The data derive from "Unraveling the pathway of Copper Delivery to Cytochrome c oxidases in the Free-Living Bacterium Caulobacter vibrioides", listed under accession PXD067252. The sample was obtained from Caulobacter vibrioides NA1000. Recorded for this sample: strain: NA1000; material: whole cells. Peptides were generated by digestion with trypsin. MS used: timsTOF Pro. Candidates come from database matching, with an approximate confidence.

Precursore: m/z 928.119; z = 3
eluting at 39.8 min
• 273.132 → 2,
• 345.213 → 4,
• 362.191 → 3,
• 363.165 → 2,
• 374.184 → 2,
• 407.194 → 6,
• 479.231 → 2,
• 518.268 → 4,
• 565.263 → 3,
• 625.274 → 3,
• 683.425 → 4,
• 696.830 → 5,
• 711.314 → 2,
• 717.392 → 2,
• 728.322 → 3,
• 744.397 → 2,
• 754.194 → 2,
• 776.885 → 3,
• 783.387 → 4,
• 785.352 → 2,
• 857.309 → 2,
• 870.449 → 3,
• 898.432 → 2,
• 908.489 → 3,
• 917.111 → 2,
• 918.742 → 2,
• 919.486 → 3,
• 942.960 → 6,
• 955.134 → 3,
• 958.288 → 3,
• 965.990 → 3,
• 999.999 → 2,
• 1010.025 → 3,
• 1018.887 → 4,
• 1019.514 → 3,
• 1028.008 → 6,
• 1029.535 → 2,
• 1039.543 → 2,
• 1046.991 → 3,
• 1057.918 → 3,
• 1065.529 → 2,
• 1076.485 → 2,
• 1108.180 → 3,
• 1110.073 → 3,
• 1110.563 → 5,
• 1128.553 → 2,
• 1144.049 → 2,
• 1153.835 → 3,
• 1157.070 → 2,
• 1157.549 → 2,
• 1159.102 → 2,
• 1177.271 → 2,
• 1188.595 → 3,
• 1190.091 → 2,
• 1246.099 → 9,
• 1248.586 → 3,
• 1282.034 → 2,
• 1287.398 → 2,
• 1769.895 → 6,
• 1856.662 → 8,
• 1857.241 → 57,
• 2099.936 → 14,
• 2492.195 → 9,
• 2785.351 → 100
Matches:
1. YKDASYGLDLEGMEAAGGRDPLANLR, probability 90%
Modifications: none; Formula: C119H188N34O41S; Theoretical neutral mass: 2781.3392 Da; Explained intensity: 19%; From protein: GTP pyrophosphokinase rsh (spoT, A0A0H3C9W6); Location: 361-386; Order not fixed by the main ion series: Y1-K2, A4-S5, L10-D20, P21-R26
Peak annotations: 407.19 is b3, 565.26 is b5, 683.43 is y6, 728.32 is b6, 785.35 is b7, 898.43 is b8, 942.96 is y18++, 1019.51 is y20-NH3++, 1028.01 is y20++, 1144.05 is y22-H2O++, 1188.60 is y23++, 1246.10 is y24++, 1769.90 is y17, 2099.94 is b20